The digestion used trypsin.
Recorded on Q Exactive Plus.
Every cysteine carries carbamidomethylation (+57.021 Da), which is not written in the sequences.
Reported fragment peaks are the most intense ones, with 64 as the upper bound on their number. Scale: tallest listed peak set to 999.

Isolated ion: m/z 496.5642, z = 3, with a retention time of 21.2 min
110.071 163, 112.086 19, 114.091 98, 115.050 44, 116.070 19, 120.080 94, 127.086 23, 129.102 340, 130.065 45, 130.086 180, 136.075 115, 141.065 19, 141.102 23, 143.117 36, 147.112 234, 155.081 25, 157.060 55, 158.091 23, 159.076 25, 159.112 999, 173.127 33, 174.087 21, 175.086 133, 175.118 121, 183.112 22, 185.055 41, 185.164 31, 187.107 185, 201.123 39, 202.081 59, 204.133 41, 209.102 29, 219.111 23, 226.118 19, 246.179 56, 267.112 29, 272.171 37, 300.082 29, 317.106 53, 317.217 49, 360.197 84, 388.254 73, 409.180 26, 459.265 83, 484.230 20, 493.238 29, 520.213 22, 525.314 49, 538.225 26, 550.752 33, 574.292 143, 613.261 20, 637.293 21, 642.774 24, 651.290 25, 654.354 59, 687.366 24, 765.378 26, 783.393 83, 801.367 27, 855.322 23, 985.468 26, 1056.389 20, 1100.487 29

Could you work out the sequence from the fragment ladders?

Converting the precursor at m/z 496.5642 (3+) to neutral mass gives 1486.671 Da.

Reading from the C-terminal end, the y series starts at water plus a proton (19.018):
y1 147.112: +128.094 = K
y2 246.179: +99.067 = V
y3 317.217: +71.038 = A
y4 388.254: +71.037 = A
y5 525.314: +137.060 = H
y6 654.354: +129.040 = E
y7 783.393: +129.039 = E
y ion 985.468: +202.075 = possibly A + M, or D + S
y ion 1100.487: +115.019 = D
From the last y ion up to MH+: 387.19 = a stretch of undetermined residues

These steps get as far as [gap 387.19]D[gap 202.075]EEHAAVK, leaving the gaps open.

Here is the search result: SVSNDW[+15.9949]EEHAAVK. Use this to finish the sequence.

387.19: SVSN, 387.175 by calculation
202.075: W[+15.9949], 202.074 by calculation
Total: 1486.669 Da calculated, 1486.671 Da from the precursor.

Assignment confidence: 0.90
Fragment ions:
159.112	y3++
129.102	y1-H2O+
147.112	y1+
187.107	b2+
130.086	y1-NH3+
110.071	imm(H)
783.393	y7+
388.254	y4+
654.354	y6+
202.081	int(SN)
246.179	y2+
317.106	int(SND)
317.217	y3+
525.314	y5+
550.752	y9++
209.102	int(HA)
493.238	y8++
1100.487	y9+
409.180	int(EHAA)
765.378	y7-H2O+
985.468	y8+
651.290	y11++
642.774	y11-NH3++
174.087	int(SN-CO)
484.230	y8-H2O++